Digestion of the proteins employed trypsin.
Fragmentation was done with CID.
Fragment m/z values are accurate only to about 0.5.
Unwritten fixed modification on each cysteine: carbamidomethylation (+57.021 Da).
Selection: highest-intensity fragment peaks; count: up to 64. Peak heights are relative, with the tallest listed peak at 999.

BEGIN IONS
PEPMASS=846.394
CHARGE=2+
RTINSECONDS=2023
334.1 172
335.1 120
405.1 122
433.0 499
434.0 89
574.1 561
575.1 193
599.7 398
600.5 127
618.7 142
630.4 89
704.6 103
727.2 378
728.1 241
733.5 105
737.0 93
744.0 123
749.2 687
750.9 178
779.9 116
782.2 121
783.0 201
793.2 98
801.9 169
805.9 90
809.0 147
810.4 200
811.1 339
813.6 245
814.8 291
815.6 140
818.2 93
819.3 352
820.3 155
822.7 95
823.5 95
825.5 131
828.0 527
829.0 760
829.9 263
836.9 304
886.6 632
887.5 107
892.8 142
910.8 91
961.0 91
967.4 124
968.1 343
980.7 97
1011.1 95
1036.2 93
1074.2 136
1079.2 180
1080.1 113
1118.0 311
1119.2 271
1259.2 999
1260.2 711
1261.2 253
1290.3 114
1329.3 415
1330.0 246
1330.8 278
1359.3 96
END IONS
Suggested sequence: no reliable match
Observed mass: 1690.773 Da